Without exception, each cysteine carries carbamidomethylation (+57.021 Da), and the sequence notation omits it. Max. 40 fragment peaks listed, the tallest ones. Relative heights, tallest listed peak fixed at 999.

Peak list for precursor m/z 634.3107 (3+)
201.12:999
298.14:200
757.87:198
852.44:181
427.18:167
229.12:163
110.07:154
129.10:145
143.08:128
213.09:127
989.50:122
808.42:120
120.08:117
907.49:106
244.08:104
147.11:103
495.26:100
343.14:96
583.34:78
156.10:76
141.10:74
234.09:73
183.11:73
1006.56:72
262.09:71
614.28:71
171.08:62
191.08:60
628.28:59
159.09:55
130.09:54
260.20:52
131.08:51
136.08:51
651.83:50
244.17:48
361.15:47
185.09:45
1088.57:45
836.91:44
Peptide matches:
* DISAPDVDVHGPDWHLK, probability 99%
Mods: none
Elemental formula: C85H125N23O27
Theoretical neutral mass: 1899.9115 Da
Explained intensity: 66%
Backbone bonds with an ion: 9 of 16
Protein: Neuroblast differentiation-associated protein AHNAK (AHNAK, Q09666)
Residues: 1365-1381
Measured neutral mass: 1899.910 Da
Order taken from the database: D1-I2, S3-A4, P5-D6, V7-D8, G11-D13, W14-H15
Labelled peaks:
- 147.11: y1
- 260.20: y2
- 583.34: y4
- 852.44: y7
- 989.50: y8
- 495.26: y8²⁺
- 1088.57: y9
- 651.83: y11²⁺
- 757.87: y13²⁺
- 836.91: y15²⁺
- 229.12: b2
- 129.10: y1-H2O
- 130.09: y1-NH3
- 298.14: b3-H2O
- 201.12: a2
- 185.09: int(PD-CO)
- 213.09: int(PD)
- 427.18: int(PDVD)
- 110.07: immonium H
- 159.09: immonium W

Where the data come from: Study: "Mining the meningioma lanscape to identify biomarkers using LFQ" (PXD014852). Sample from Homo sapiens. Proteolytic enzyme: trypsin. The measurements used Q Exactive as the mass spectrometer and HCD for fragmentation.